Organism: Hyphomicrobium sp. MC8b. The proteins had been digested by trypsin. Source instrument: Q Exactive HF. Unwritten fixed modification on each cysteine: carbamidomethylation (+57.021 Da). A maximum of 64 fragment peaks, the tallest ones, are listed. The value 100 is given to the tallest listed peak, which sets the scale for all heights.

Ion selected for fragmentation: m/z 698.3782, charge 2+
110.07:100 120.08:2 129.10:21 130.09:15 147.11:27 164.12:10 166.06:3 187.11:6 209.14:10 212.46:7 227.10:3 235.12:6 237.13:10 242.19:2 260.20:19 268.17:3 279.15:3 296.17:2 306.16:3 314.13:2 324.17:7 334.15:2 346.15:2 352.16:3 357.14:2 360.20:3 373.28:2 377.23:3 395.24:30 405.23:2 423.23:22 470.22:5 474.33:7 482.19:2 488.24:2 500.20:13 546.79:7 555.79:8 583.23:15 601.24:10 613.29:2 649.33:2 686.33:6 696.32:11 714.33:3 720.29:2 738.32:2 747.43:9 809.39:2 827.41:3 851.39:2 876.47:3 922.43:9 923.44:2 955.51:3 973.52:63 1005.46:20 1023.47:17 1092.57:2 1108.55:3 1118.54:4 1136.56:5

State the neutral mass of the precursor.
1394.742 Da, which is the difference m/z − 1.00728 multiplied by 2.

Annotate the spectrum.
147.11 y1, 260.20 y2, 373.28 y3, 474.33 y4, 747.43 y7, 876.47 y8, 973.52 y9, 555.79 y10(2+), 187.11 b2, 423.23 b4, 649.33 b6, 922.43 b9, 1023.47 b10, 1136.56 b11, 129.10 y1-H2O, 130.09 y1-NH3, 242.19 y2-H2O, 955.51 y9-H2O, 1092.57 y10-H2O, 546.79 y10-H2O(2+), 268.17 b3-H2O, 405.23 b4-H2O, 1005.46 b10-H2O, 1118.54 b11-H2O, 395.24 a4, 209.14 int(VH-CO), 227.10 int(PE), 235.12 int(HP), 237.13 int(VH), 306.16 int(SVH-H2O), 314.13 int(PES), 324.17 int(SVH), 500.20 int(PESGE), 601.24 int(PESGET), 110.07 immonium H

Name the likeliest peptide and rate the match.
- VSVHPESGETILK (confident, 99%)